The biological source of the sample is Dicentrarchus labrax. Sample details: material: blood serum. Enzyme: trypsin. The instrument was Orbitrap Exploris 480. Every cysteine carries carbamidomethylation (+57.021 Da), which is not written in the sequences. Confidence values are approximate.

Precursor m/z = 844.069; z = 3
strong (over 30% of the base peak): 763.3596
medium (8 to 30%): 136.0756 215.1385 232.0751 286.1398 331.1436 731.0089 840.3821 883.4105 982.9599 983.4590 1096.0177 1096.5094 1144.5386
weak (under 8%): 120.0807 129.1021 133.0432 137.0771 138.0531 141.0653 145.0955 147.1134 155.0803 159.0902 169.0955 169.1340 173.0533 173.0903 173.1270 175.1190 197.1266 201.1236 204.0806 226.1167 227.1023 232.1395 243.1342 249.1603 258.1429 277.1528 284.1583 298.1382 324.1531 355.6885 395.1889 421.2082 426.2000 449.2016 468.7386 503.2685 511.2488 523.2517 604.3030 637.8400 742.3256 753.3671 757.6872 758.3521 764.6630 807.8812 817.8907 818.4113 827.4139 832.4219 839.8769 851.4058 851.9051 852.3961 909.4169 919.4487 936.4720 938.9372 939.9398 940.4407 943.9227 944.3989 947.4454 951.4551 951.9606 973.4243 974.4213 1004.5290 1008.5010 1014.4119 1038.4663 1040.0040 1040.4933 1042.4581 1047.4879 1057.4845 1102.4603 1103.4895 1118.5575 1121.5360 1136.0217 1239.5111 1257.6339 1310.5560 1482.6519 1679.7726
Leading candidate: LEPPEAQMECAPGALPEMFTRR - very strong
Modified residues: only the fixed ones | Chemical formula: C108H172N30O34S3 | Monoisotopic mass: 2529.1814 Da | Explained intensity: 50% | Backbone bonds with an ion: 12 of 21 | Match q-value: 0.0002 | From protein: Cystatin kininogen-type domain-containing protein (kng1, A0A8P4KQN8) | Position in protein: 324-345 | Species: Dicentrarchus labrax | Residues the ladder does not order: L1-E2, C10-A11, P12-L15, P16-E17, M18-R21
Annotation: 120.0807 is Imm-F; 133.0432 is Imm-C(cam); 175.1190 is y1+; 215.1385 is a2+; 226.1167 is int(APG); 243.1342 is b2+; 298.1382 is int(PEA); 324.1531 is int(EPP); 331.1436 is int(AQM); 355.6885 is y5++; 426.2000 is int(PEAQ); 468.7386 is y7++; 523.2517 is int(PPEAQ); 637.8400 is y11++; 731.0089 is y19+++; 753.3671 is y13++; 763.3596 is y20+++; 817.8907 is y14++; 883.4105 is y15++; 919.4487 is y7-NH3+; 936.4720 is y7+; 938.9372 is y16-NH3++; 947.4454 is y16++; 982.9599 is y17++; 983.4590 is y17++ isotope; 1038.4663 is y18-H2O++; 1047.4879 is y18++; 1096.0177 is y19++; 1136.0217 is y20-NH3++; 1144.5386 is y20++; 1239.5111 is b11-NH3+; 1257.6339 is y11-NH3+
Likely interfering peptide: DGLYLSLSPVTAAHEGEYACM[Oxidation]VK (3+), giving 147.1134 is y1+; 286.1398 is b3+; 449.2016 is b4+; 1102.4603 is y9+; 1310.5560 is y11+